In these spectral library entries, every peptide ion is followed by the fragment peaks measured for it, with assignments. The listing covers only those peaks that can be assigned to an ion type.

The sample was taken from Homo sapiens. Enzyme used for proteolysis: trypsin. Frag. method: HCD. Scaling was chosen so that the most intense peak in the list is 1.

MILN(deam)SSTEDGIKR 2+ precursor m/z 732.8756
* 1220.614;0.66 y11+
* 1107.526;0.66 y10+
* 992.509;0.40 y9+
* 905.479;0.33 y8+
* 818.443;0.27 y7+
* 717.392;0.13 y6+
* 610.814;0.57 y11++
* 588.353;0.08 y5+
* 496.759;0.13 y9++
* 473.320;0.33 y4+
* 473.242;0.12 b4+
* 316.152;0.06 internal LN(deam)S
* 245.133;0.62 b2+
* 217.138;1.00 a2+
* 175.120;0.14 y1+
Posterior probability: 99%